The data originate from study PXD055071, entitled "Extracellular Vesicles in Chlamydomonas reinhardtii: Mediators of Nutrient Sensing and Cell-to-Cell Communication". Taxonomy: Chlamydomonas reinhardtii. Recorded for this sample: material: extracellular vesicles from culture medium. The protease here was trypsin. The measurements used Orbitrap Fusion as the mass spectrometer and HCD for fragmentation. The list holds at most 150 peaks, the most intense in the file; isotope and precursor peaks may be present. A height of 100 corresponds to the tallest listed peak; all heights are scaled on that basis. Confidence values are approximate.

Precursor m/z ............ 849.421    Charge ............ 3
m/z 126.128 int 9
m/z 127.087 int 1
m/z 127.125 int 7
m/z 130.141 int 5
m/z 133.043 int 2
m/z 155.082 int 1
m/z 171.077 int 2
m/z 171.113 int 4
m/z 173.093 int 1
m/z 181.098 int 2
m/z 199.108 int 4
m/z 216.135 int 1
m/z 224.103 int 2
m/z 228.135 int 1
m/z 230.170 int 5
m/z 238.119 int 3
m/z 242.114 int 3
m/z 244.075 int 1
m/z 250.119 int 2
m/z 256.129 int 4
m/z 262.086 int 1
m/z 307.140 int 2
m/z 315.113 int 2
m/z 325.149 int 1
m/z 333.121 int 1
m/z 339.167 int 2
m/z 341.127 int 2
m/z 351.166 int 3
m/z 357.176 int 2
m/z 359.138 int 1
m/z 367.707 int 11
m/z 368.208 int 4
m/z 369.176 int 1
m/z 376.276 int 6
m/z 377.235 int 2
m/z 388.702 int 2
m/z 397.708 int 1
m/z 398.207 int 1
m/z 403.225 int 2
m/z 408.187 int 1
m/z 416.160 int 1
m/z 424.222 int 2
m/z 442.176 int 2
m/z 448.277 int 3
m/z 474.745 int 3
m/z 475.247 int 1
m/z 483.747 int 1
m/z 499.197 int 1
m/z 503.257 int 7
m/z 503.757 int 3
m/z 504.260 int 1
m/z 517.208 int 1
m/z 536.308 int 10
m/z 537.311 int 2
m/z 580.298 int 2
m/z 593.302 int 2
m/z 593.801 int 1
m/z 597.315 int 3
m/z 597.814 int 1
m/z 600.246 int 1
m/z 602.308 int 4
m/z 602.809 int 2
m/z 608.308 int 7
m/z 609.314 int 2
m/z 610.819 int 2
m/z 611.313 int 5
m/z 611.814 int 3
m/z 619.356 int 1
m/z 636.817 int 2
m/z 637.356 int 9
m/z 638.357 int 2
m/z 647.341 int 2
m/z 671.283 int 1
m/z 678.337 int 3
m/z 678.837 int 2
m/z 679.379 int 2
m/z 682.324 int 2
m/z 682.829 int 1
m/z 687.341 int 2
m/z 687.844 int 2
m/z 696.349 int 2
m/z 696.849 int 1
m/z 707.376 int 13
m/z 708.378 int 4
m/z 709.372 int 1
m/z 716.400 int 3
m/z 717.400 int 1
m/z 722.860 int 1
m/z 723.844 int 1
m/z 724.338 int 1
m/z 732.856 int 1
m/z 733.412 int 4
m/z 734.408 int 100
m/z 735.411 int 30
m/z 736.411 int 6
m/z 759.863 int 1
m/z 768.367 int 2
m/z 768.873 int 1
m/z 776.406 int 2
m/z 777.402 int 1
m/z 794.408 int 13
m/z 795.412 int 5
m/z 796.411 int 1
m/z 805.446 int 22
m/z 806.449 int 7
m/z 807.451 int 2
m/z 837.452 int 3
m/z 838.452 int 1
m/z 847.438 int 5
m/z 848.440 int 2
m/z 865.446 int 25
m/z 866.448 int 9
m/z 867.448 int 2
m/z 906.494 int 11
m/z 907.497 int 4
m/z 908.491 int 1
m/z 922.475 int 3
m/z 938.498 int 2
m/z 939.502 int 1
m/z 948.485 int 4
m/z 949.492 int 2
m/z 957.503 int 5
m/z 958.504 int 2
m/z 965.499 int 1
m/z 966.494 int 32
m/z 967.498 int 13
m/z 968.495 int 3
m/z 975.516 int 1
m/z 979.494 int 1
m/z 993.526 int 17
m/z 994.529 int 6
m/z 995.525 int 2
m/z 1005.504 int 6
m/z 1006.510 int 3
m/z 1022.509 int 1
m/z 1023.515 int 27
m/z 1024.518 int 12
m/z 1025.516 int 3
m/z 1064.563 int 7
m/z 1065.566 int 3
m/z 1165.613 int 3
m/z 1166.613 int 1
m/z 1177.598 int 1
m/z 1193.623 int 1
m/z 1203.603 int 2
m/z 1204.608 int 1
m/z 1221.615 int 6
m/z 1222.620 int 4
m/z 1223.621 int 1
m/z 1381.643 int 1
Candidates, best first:
* [TMT6plex]-FAC[Carbamidomethyl]VSATGPTC[Carbamidomethyl]TASTAPTC[Carbamidomethyl]K[TMT6plex] (confidence 99%)
PTMs: a TMT 6/10/11-plex tag on the N-terminus, carbamidomethylation on C3, carbamidomethylation on C11, carbamidomethylation on C19 and a TMT 6/10/11-plex tag on K20
Intensity explained: 81%
Backbone bonds with an ion: 17 of 19
Source protein: Uncharacterized protein (CHLRE_09g392867v5, A0A2K3DCH9)
Location: 2090-2109
Neutral mass: 2545.241 Da
Residues whose order the peaks leave open: F1-A2, P9-T10
Matched peaks: 126.128 [reporter ion], 127.087 [internal GP-CO], 127.125 [reporter ion], 130.141 [reporter ion], 133.043 [imm C(cam)], 155.082 [internal GP], 171.113 [internal PT-CO], 173.093 [internal AT], 181.098 [internal PT-H2O], 199.108 [internal PT], 230.170 [intact tag], 238.119 [internal TGP-H2O], 244.075 [internal TC[Carbamidomethyl]-H2O], 256.129 [internal TGP], 262.086 [internal TC[Carbamidomethyl]], 315.113 [internal C[Carbamidomethyl]TA-H2O], 333.121 [internal C[Carbamidomethyl]TA], 341.127 [internal PTC[Carbamidomethyl]-H2O], 357.176 [internal TGPT], 359.138 [internal PTC[Carbamidomethyl]], 367.707 [y4++], 368.208 [y4++ 13C], 376.276 [y1], 403.225 [y5++], 416.160 [internal GPTC[Carbamidomethyl]], 448.277 [b2], 536.308 [y2], 537.311 [y2 13C], 608.308 [b3], 609.314 [b3 13C], 637.356 [y3], 638.357 [y3 13C], 679.379 [a4], 707.376 [b4], 708.378 [b4 13C], 716.400 [y4-H2O], 717.400 [y4-H2O 13C], 734.408 [y4], 735.411 [y4 13C], 736.411 [y4 13C2], 776.406 [b5-H2O], 794.408 [b5], 795.412 [b5 13C], 796.411 [b5 13C2], 805.446 [y5], 806.449 [y5 13C], 807.451 [y5 13C2], 837.452 [a6], 838.452 [a6 13C], 847.438 [b6-H2O], 848.440 [b6-H2O 13C], 865.446 [b6], 866.448 [b6 13C], 867.448 [b6 13C2], 906.494 [y6], 907.497 [y6 13C], 938.498 [a7], 939.502 [a7 13C], 948.485 [b7-H2O], 949.492 [b7-H2O 13C], 966.494 [b7], 967.498 [b7 13C], 968.495 [b7 13C2], 975.516 [y7-H2O], 993.526 [y7], 994.529 [y7 13C], 995.525 [a8], 1005.504 [b8-H2O], 1006.510 [b8-H2O 13C], 1023.515 [b8], 1024.518 [b8 13C], 1025.516 [b8 13C2], 1064.563 [y8], 1065.566 [y8 13C], 1165.613 [y9], 1166.613 [y9 13C], 1193.623 [a10], 1203.603 [b10-H2O], 1204.608 [b10-H2O 13C], 1221.615 [b10], 1222.620 [b10 13C], 1223.621 [b10 13C2], 1381.643 [b11]